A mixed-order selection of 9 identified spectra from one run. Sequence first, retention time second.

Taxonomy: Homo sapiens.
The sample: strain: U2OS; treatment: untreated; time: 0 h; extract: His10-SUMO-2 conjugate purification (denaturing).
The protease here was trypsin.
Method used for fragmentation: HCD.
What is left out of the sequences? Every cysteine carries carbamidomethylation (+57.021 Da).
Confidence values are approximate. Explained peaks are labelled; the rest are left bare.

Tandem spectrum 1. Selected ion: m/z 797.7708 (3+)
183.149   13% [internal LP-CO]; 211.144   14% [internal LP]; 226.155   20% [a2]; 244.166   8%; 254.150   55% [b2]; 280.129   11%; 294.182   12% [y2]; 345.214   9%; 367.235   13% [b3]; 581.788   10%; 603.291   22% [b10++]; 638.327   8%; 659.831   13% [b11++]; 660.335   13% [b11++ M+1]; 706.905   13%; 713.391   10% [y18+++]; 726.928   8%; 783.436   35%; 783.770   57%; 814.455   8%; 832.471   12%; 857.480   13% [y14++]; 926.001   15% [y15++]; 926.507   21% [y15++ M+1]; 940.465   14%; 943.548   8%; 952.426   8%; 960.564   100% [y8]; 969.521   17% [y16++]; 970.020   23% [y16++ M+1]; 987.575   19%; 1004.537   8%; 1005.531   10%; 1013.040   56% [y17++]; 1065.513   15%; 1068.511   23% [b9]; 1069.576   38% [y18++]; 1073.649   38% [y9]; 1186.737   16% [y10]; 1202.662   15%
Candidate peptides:
- [+43.0058]-PLLSSHFDQHLLPQRVSVFK | secure
Retention time: 75.6 min

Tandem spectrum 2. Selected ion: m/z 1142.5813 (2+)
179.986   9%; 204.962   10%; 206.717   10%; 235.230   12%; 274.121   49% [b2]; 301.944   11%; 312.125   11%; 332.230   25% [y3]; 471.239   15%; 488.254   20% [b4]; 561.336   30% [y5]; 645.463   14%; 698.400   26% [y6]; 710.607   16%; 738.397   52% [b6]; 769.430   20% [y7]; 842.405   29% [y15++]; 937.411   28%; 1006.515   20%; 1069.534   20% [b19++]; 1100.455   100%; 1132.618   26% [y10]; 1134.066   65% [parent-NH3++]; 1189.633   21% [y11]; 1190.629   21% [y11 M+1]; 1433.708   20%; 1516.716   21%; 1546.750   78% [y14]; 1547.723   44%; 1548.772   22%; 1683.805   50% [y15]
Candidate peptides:
- LCLTLHNNEGSYLAHTQGKK | secure
Retention time: 41.6 min

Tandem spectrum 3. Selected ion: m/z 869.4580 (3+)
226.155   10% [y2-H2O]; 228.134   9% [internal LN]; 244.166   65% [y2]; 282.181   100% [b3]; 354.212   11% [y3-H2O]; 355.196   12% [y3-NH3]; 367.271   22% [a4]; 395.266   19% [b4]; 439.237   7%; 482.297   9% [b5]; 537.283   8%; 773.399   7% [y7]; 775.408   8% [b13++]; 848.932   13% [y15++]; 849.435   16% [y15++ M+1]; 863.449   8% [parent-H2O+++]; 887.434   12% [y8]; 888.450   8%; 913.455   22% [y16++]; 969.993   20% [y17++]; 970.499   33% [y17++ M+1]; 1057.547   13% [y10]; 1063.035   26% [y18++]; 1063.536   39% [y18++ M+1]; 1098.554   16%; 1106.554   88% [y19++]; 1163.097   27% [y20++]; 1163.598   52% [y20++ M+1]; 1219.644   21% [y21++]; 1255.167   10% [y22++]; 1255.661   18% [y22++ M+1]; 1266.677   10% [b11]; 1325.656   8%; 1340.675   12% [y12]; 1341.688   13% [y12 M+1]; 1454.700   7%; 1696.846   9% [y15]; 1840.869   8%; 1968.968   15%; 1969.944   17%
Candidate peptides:
- PALISWLEAREPWGLNMQAAQPK | secure
Retention time: 88.2 min

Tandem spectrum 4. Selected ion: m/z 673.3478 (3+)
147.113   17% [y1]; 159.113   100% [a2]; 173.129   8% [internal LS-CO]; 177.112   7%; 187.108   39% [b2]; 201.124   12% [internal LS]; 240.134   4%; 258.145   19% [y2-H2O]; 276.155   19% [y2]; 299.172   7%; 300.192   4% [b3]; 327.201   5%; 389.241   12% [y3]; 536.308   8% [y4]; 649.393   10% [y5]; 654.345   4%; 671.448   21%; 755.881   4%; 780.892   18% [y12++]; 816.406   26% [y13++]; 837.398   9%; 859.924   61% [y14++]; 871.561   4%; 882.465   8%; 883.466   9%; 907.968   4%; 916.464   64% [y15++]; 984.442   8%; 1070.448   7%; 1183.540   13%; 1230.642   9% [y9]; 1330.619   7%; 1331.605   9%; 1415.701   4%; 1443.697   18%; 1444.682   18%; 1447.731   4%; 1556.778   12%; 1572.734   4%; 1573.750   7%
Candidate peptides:
- SVLSANSEYFRDLFIEK | secure
Retention time: 78.7 min

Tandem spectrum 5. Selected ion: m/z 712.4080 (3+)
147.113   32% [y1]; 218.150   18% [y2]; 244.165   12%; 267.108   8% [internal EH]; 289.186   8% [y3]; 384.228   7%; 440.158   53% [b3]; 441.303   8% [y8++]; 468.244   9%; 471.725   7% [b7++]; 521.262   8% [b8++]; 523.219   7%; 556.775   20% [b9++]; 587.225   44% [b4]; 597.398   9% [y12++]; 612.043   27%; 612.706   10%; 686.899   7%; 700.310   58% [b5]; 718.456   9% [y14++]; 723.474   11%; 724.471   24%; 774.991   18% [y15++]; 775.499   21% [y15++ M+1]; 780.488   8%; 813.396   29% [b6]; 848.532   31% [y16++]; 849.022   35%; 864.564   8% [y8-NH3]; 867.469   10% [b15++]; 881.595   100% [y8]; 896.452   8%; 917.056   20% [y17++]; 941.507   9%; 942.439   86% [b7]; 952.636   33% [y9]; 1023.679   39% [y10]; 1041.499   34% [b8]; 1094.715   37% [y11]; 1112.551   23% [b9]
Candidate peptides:
- [+42.0106]-MEHFLLEVAAAPLRLIAAK | secure
Retention time: 102.5 min

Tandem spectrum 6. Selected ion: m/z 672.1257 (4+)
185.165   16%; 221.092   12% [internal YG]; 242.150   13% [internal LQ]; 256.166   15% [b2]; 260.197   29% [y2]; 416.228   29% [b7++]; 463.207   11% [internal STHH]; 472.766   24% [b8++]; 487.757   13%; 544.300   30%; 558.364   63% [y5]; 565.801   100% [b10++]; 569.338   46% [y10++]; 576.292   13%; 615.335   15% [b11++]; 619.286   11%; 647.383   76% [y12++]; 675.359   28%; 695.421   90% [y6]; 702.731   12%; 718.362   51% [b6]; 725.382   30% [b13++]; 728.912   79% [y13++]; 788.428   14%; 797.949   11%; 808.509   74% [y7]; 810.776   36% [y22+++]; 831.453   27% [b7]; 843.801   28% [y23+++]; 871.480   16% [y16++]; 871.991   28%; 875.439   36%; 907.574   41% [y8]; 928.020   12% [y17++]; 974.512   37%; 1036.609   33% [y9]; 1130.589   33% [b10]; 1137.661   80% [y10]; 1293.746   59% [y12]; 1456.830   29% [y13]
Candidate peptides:
- [+43.0058]-IVSTHHLLADVYGVTEVLHGLQLK | secure
Retention time: 98.9 min

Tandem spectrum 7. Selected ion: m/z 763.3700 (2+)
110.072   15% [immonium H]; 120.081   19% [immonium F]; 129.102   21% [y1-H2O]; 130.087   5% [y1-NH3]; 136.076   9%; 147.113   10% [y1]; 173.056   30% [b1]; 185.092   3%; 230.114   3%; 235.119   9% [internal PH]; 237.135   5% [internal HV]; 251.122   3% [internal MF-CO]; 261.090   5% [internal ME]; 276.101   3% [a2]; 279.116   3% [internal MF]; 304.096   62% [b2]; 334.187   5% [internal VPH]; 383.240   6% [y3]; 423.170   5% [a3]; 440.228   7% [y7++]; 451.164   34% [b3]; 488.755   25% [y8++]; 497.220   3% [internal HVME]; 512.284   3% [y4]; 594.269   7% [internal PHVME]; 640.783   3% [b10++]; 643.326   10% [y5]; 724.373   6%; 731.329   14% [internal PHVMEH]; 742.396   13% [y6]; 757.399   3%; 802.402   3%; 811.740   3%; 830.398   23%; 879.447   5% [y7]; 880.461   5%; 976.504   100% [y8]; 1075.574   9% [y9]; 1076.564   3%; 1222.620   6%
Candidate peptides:
- [+43.0058]-EMFVPHVMEHVK | secure
Retention time: 60.1 min

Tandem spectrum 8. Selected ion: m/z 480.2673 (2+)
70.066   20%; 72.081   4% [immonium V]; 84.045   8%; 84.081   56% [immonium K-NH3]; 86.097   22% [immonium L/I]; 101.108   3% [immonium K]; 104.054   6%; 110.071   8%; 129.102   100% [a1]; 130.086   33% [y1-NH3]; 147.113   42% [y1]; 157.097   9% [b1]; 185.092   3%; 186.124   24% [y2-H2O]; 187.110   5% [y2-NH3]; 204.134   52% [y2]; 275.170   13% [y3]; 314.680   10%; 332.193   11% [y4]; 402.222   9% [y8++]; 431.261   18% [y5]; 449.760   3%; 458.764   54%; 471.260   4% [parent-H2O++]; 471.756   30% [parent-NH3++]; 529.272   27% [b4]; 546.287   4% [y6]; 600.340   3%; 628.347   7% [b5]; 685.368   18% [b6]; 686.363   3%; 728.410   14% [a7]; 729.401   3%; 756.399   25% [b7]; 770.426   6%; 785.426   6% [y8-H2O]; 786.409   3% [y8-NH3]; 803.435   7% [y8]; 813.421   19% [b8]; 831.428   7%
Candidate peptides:
- [+43.0058]-ITRDVGAGK | secure
Retention time: 29.6 min

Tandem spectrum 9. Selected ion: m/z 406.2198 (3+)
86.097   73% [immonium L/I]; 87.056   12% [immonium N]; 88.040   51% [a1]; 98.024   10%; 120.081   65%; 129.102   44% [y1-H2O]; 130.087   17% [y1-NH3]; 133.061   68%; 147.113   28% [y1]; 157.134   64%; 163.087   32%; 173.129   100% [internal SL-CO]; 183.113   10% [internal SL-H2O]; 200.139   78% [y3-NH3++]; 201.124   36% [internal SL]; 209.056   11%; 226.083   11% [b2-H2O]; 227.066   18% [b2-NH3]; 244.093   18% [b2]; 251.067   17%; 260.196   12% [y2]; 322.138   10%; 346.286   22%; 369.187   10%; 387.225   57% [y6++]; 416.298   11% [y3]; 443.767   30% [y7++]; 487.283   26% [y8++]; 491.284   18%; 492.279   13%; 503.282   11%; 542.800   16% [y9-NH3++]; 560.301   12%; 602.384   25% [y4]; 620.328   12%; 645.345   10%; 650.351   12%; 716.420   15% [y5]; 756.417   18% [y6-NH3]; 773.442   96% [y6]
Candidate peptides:
- DQSLGNWRIK | secure
Retention time: 46.4 min